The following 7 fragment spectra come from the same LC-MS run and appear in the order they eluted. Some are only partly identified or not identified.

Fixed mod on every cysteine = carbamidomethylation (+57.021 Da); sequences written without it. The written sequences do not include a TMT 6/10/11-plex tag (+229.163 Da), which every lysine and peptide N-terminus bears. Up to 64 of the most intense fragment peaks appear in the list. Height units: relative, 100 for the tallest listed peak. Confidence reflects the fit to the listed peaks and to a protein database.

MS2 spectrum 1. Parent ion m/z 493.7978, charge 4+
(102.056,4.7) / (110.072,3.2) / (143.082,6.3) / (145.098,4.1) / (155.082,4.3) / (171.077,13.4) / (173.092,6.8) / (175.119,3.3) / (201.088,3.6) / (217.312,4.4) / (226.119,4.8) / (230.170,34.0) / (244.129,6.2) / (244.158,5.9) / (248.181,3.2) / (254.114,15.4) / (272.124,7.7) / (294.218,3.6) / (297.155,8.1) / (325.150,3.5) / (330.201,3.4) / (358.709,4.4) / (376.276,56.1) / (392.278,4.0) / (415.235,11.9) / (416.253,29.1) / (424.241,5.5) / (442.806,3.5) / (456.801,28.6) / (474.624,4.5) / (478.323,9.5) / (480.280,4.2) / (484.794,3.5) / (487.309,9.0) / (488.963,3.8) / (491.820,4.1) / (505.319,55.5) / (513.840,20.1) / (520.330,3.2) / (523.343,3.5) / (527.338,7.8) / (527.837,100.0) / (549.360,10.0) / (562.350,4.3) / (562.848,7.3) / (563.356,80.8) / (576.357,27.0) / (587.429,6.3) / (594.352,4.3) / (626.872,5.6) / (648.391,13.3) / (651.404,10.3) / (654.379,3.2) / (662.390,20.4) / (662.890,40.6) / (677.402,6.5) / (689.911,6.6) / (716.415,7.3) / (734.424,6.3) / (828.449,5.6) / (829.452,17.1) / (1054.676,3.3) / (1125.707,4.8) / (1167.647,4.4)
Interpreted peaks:
376.276 y1+
505.319 y2+
576.357 y3+
677.402 y4+
734.424 y5+
424.241 y6++
587.429 b1+
294.218 b1++
392.278 b3++
456.801 b4++
1054.676 b6+
527.837 b6++
1125.707 b7+
563.356 b7++
648.391 b9++
487.309 y2-H2O+
244.158 y2-H2O++
330.201 y4-H2O++
716.415 y5-H2O+
358.709 y5-H2O++
415.235 y6-H2O++
689.911 b10-H2O++
143.082 int AA
145.098 int TA-CO
155.082 int TA-H2O
171.077 int P(ox)G
173.092 int TA
201.088 int EA
254.114 int EAA-H2O
272.124 int EAA
102.056 immonium E
230.170 tag ion
Interpretation: KPVEAAAP(ox)GTAEK
How sure: moderate

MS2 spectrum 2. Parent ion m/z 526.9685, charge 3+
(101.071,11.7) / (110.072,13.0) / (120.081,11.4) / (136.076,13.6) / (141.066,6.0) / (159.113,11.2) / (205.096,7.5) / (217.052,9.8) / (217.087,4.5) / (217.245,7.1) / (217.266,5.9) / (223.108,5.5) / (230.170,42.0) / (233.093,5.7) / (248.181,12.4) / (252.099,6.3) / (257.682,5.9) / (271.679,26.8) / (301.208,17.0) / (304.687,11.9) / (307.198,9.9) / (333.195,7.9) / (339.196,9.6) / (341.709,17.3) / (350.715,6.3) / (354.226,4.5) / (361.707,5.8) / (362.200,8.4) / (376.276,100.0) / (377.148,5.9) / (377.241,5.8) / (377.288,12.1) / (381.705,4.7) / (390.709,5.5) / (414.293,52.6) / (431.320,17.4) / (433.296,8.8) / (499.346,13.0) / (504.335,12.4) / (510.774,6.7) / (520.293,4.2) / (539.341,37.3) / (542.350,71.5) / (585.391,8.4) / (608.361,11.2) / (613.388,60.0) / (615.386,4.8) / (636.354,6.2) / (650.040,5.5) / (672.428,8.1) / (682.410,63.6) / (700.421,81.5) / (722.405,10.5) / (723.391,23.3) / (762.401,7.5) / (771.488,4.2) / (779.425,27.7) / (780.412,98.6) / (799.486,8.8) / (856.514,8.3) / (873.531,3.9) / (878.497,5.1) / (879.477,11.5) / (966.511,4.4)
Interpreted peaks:
376.276 y1+
539.341 y2+
723.391 y4+
362.200 y4++
780.412 y5+
390.709 y5++
879.477 y6+
966.511 y7+
301.208 b1+
414.293 b2+
542.350 b3+
613.388 b4+
700.421 b5+
799.486 b6+
856.514 b7+
608.361 y3-H2O+
304.687 y3-H2O++
762.401 y5-H2O+
381.705 y5-H2O++
682.410 b5-H2O+
585.391 a4+
672.428 a5+
101.071 immonium Q
136.076 immonium Y
230.170 tag ion
Interpretation: ALQASVGN(-nh3)SYK
How sure: moderate

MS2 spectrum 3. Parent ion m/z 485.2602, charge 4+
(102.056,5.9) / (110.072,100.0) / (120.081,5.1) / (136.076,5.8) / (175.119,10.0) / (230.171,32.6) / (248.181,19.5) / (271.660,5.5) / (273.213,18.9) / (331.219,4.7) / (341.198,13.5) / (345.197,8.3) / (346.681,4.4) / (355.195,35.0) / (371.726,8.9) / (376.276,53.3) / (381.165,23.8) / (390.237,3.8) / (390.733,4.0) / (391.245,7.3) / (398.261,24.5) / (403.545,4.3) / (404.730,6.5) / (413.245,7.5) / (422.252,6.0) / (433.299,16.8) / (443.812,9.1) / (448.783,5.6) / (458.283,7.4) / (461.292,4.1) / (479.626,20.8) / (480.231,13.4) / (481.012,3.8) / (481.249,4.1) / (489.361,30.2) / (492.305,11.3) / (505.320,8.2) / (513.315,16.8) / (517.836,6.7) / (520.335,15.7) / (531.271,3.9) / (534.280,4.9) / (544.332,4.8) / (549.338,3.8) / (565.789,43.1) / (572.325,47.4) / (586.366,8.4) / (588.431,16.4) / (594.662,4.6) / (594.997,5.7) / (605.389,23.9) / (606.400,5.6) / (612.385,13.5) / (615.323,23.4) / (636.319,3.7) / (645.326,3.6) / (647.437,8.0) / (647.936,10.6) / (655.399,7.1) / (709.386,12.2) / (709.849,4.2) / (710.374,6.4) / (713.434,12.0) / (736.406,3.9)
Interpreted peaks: no ion series assigned
Interpretation: no reliable match

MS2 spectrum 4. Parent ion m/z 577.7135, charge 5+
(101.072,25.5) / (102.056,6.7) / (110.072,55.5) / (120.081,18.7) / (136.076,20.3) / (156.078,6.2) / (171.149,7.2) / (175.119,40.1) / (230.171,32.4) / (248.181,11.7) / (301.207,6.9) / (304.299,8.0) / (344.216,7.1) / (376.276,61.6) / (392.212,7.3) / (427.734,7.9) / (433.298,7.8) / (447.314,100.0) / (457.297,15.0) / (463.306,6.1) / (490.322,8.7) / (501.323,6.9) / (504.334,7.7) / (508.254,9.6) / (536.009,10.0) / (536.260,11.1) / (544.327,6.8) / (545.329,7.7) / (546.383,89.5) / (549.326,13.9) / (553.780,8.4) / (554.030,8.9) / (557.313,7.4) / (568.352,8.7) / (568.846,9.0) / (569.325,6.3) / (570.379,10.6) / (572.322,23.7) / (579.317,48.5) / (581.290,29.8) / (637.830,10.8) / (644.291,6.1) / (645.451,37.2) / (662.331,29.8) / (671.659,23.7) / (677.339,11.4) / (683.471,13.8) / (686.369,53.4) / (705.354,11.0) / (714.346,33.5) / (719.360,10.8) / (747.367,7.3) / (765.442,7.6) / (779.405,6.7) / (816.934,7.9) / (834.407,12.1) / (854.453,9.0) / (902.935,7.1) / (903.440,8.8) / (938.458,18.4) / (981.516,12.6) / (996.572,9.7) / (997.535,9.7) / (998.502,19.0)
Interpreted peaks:
376.276 y1+
447.314 y2+
546.383 y3+
645.451 y4+
344.216 b1+
457.297 b2+
572.322 b3+
686.369 b4+
854.453 b6+
902.935 b14++
938.458 b15++
671.659 b16+++
714.346 b17+++
747.367 b18+++
544.327 a3+
101.072 immonium Q
102.056 immonium E
110.072 immonium H
136.076 immonium Y
230.171 tag ion
903.440 b14++ iso1
Interpretation: NIDNPAVADIYTEHAHQVVVAK + a sodium ion in place of a proton (+21.982 Da) (site open)
How sure: strong

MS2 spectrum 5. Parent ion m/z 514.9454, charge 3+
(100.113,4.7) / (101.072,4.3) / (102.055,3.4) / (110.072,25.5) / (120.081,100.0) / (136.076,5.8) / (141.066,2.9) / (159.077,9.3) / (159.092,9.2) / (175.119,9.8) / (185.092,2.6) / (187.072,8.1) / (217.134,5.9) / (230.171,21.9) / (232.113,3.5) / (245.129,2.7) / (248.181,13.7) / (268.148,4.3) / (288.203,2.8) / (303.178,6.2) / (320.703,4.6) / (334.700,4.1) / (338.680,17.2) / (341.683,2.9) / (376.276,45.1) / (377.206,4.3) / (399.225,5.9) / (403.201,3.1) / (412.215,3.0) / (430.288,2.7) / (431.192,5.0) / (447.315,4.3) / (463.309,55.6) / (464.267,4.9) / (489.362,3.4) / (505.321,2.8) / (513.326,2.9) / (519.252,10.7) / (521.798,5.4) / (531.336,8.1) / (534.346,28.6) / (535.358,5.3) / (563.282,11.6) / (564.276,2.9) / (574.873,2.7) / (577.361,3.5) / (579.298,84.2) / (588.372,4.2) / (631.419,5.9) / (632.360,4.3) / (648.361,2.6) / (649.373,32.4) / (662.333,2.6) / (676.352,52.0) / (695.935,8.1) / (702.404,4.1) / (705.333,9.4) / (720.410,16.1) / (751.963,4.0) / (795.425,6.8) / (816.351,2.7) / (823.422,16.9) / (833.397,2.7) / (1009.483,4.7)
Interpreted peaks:
376.276 y1+
463.309 y2+
534.346 y3+
649.373 y4+
720.410 y5+
464.267 b2+
579.298 b3+
676.352 b4+
823.422 b5+
1009.483 b7+
702.404 y5-H2O+
648.361 a4+
795.425 a5+
141.066 int AS-H2O
159.077 int AS
187.072 int AD
217.134 int PF-CO
245.129 int PF
431.192 int DPFA
120.081 immonium F
230.171 tag ion
Interpretation: SFDPFADASK
How sure: very strong
Modified residues: only the fixed ones; Molecular formula: C65[13C]8H109N13[15N]2O21

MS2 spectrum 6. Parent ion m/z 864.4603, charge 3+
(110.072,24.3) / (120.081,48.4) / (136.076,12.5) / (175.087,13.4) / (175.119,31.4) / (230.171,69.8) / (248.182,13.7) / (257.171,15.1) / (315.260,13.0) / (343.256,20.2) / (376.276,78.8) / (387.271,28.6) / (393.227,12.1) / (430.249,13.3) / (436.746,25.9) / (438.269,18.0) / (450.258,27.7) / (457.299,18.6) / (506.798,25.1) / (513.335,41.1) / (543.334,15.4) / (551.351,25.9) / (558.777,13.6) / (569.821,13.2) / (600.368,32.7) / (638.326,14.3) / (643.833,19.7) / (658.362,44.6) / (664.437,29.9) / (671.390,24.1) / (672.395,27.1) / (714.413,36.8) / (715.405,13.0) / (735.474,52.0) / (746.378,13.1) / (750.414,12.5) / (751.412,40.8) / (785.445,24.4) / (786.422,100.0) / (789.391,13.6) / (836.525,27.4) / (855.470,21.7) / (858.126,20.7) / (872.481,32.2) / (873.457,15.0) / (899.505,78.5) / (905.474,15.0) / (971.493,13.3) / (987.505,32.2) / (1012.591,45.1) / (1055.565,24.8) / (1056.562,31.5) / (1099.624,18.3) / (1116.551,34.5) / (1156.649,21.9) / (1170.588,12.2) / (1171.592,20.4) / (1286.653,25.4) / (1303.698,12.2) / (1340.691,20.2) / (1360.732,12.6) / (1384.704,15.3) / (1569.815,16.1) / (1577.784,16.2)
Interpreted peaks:
376.276 y1+
513.335 y2+
257.171 y2++
600.368 y3+
714.413 y4+
785.445 y5+
393.227 y5++
872.481 y6+
436.746 y6++
987.505 y7+
1116.551 y8+
558.777 y8++
1286.653 y10+
643.833 y10++
1577.784 y13+
789.391 y13++
430.249 b2+
543.334 b3+
658.362 b4+
786.422 b5+
899.505 b6+
1012.591 b7+
1099.624 b8+
1156.649 b9+
1303.698 b10+
1360.732 b11+
858.126 prec-NH3+++
110.072 immonium H
120.081 immonium F
230.171 tag ion
Interpretation: AELDQLLSGFGLEDSANSHK via the M+2 peak
How sure: very strong
Modified residues: only the fixed ones; Molecular formula: C107[13C]8H183N27[15N]2O38

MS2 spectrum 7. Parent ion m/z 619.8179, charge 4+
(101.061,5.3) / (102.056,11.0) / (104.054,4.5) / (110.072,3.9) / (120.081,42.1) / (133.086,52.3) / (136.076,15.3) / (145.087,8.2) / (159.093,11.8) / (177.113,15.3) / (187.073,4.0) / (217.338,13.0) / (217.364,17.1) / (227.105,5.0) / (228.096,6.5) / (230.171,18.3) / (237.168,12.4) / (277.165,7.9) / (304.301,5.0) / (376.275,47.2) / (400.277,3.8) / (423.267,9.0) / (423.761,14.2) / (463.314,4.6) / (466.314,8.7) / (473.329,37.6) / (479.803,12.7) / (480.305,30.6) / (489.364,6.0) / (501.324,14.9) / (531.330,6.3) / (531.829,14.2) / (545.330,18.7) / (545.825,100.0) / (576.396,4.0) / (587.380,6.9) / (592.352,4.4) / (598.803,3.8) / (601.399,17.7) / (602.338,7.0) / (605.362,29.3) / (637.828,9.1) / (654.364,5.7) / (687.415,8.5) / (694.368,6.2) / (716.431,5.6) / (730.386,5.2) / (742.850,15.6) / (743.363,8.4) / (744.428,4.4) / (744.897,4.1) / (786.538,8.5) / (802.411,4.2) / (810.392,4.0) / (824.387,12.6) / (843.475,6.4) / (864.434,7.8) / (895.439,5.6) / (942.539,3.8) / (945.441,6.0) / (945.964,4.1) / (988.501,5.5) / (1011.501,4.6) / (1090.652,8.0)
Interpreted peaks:
376.275 y1+
473.329 y2+
237.168 y2++
587.380 y3+
716.431 y4+
637.828 y8++
694.368 y9++
744.897 y10++
802.411 y11++
895.439 y13++
400.277 b2+
501.324 b3+
687.415 b4+
744.428 b5+
988.501 b7+
102.056 immonium E
104.054 immonium M
136.076 immonium Y
159.093 immonium W
230.171 tag ion
Interpretation: GITWGEDTLMEYLENPK with a sodium ion in place of a proton (+21.982 Da); the site is not settled
How sure: strong

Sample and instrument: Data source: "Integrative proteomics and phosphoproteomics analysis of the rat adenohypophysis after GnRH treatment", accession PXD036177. Organism(s): Rattus norvegicus. Experimental condition: material: adenohypophysis; multiplexed conditions: negative control and GnRH (gonadorelin) treated. The digesting enzyme was trypsin. Fragmentation by HCD; spectra measured on Q Exactive HF.